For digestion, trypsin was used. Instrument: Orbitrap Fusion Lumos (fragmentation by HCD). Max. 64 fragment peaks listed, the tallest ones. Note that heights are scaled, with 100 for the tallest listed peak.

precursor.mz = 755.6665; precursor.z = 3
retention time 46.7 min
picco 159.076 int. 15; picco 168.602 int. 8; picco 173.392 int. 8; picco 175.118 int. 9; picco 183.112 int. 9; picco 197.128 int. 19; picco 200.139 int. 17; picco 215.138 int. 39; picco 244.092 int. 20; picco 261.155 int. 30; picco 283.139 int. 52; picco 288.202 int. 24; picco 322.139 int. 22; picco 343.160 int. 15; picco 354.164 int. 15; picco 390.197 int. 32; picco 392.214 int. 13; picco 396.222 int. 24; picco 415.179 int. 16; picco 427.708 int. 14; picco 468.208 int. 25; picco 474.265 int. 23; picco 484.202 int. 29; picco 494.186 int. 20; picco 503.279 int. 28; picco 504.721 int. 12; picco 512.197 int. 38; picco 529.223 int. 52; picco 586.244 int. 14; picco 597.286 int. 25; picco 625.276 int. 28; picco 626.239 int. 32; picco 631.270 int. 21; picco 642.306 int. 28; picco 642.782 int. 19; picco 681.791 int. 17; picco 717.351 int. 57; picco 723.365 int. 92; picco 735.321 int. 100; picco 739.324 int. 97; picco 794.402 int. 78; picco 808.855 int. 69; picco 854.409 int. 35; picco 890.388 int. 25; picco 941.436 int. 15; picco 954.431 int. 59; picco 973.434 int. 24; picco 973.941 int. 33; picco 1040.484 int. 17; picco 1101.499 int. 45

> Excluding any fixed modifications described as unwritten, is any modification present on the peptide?
None to report.

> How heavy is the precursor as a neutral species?
Subtract 1.00728 from the m/z and multiply the result by 3: 2263.978 Da.

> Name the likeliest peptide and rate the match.
ELENYFGGADEWHGADGEIR
Est. probability: 0.99
Next best: nothing close

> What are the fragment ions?
y1 = 175.118, a2 = 215.138, int GAD = 244.092, y2 = 288.202, b3-H2O = 354.164, int DGEI = 415.179, y8 2+ = 427.708, b4-H2O = 468.208, y4 = 474.265, b5-H2O = 631.270, y11 2+ = 642.782, y7 = 717.351, y14 2+ = 735.321, y15 2+ = 808.855, y8 = 854.409, y16 2+ = 890.388, y9 = 1040.484
Apparently also in the isolation window: SAYPGQITSNM[+15.9949]FC[+57.0215]AGYLEGGK (3+), giving b2 = 159.076, y3 = 261.155, b3 = 322.139, y4 = 390.197, y5 = 503.279, y7 = 723.365, y8 = 794.402, y9 = 954.431, y10 = 1101.499